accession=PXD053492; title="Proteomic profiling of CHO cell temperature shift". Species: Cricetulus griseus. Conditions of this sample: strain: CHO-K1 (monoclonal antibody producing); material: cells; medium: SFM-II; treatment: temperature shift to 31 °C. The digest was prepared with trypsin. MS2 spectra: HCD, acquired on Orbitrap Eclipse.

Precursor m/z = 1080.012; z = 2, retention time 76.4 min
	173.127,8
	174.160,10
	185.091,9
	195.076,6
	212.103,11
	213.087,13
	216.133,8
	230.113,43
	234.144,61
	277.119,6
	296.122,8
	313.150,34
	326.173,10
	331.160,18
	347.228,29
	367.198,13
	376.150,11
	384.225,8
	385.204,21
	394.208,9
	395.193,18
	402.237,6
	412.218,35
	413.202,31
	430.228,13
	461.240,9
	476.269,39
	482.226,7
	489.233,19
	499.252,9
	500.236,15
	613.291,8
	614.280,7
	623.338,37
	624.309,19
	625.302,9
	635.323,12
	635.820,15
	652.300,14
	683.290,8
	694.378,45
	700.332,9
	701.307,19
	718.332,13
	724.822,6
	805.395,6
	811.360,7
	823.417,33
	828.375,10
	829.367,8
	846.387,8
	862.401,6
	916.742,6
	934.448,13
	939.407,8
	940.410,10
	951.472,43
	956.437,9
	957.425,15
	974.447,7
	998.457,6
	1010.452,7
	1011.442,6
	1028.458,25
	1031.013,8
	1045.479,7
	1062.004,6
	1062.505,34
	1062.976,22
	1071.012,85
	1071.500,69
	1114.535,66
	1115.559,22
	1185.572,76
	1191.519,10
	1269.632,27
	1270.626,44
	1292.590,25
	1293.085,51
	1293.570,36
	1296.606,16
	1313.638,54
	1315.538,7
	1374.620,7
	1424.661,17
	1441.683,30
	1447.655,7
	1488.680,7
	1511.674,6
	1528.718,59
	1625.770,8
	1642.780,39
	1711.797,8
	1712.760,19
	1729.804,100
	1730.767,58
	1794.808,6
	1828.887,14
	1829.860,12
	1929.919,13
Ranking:
- QTTVSNSQQAYQEAFEISK | 99%
PTMs: none
Formula: C92H143N25O35
Calculated mass: 2158.0178 Da
Explained intensity: 68%
Backbone bonds with an ion: 16 of 18
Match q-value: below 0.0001
Marked peaks:
212.10: b2-H2O
213.09: b2-NH3
216.13: y2-H2O
230.11: b2
234.14: y2
277.12: FE internal
313.15: b3-H2O
331.16: b3
347.23: y3
412.22: b4-H2O
413.20: b4-NH3
430.23: b4
461.24: AFEI internal
476.27: y4
499.25: b5-H2O
500.24: b5-NH3
613.29: b6-H2O
614.28: b6-NH3
623.34: y5
694.38: y6
700.33: b7-H2O
701.31: b7-NH3
718.33: b7
805.40: y7-H2O
823.42: y7
828.38: b8-H2O
829.37: b8-NH3
846.39: b8
934.45: y8-NH3
951.47: y8
956.44: b9-H2O
957.43: b9-NH3
974.45: b9
1028.46: b10-NH3
1045.48: b10
1071.01: precursor-H2O²⁺
1071.50: precursor-NH3²⁺
1114.54: y9
1185.57: y10
1191.52: b11-NH3
1296.61: y11-NH3
1313.64: y11
1424.66: y12-NH3
1441.68: y12
1447.66: b13-H2O
1511.67: y13-NH3
1528.72: y13
1625.77: y14-NH3
1642.78: y14
1711.80: y15-H2O
1712.76: y15-NH3
1729.80: y15
1794.81: b16-H2O
1828.89: y16
1929.92: y17